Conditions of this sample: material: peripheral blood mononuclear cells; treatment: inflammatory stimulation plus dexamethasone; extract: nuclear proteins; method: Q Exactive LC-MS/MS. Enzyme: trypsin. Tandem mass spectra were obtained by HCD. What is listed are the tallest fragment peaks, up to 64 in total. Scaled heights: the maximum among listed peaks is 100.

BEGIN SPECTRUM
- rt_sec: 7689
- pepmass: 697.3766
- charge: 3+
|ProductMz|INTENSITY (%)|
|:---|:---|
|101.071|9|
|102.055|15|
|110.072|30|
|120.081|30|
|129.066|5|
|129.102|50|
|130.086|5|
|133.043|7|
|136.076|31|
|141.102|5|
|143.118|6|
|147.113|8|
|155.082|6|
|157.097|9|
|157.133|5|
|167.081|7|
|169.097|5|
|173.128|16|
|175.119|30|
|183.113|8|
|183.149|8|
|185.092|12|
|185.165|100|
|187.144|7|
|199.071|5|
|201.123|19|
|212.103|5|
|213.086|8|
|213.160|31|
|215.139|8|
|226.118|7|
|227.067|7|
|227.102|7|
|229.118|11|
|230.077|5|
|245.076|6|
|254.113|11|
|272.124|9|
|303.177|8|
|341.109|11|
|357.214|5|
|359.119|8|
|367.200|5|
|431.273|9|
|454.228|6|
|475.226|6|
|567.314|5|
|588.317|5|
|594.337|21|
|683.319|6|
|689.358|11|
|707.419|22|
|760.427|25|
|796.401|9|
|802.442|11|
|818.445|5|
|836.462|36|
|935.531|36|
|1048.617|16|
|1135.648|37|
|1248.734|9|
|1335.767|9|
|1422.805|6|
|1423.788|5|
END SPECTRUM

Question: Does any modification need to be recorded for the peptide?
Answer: None to report.

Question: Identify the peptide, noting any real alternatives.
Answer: LVEDNPSSLSLVEIYKQR, 0.99

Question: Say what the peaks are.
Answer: 185.165 -> a2, 1135.648 -> y9, 935.531 -> y7, 836.462 -> y6, 213.160 -> b2, 136.076 -> immonium Y, 175.119 -> y1, 760.427 -> y13²⁺, 707.419 -> y5, 594.337 -> y4, 201.123 -> internal SL, 173.128 -> internal SL-CO, 1048.617 -> y8, 102.055 -> immonium E, 185.092 -> internal PS, 254.113 -> internal PSS-H2O, 229.118 -> internal VE, 341.109 -> internal EDN-H2O, 431.273 -> y3, 157.097 -> internal PS-CO, 1335.767 -> y11, 1248.734 -> y10, 101.071 -> immonium Q, 272.124 -> internal PSS, 303.177 -> y2, 359.119 -> internal EDN, 183.113 -> internal SL-H2O, 167.081 -> internal PS-H2O, 227.067 -> internal ED-H2O, 245.076 -> internal ED, 1422.805 -> y12, 230.077 -> internal DN, 818.445 -> y6-H2O, 212.103 -> internal NP

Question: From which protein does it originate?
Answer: Transformation/transcription domain-associated protein (TRRAP, Q9Y4A5), residues 3583 to 3600.

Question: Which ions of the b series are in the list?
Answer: b2.